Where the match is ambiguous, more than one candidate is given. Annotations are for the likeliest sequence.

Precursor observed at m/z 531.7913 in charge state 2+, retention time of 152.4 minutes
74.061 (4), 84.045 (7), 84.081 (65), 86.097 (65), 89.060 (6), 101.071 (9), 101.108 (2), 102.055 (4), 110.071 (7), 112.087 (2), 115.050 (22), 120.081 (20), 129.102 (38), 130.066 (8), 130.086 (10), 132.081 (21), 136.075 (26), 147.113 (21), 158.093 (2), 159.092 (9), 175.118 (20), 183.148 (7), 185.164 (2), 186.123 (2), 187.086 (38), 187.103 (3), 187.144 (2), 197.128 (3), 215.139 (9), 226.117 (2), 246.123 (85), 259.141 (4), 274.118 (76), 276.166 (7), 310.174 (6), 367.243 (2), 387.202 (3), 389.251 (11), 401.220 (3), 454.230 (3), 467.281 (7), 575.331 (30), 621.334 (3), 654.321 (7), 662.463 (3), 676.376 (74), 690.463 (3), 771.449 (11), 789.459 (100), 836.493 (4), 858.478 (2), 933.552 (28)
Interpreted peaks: 74.061 Imm-T, 86.097 Imm-L/I, 112.087 Imm-R-NH3, 158.093 y1-NH3, 159.092 Imm-W, 175.118 y1, 187.144 LT-CO internal, 197.128 LT-H2O internal, 215.139 LT internal, 246.123 a2, 259.141 y2-NH3, 274.118 b2, 276.166 y2, 387.202 b3, 389.251 y3, 401.220 WLT internal, 575.331 y4, 676.376 y5, 771.449 y6-H2O, 789.459 y6
Shortlist:
  SWLTWITR 99%
Modified residues: none; Mass error: +2.1 ppm; Matched intensity: 57%; Cleavages seen: 6 of 7; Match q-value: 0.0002; Protein: ERAD-associated E3 ubiquitin-protein ligase component HRD3 (HRD3, Q05787); Residues: 680-687; Measured neutral mass: 1061.568 Da; Order not shown by the fragments: S1-W2

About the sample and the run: Species: Saccharomyces cerevisiae. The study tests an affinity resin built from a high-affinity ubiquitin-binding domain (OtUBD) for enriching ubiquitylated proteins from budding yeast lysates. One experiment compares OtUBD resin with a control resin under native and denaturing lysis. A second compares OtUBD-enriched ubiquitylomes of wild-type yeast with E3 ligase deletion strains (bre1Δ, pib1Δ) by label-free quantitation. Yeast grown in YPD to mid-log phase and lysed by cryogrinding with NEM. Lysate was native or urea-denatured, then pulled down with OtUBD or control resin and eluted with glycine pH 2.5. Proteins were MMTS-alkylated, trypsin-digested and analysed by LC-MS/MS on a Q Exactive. The sample: material: whole cell lysate, affinity pulldown eluate; medium: YPD; time: mid-exponential phase. Digestion was done with trypsin. Instrument | Q Exactive.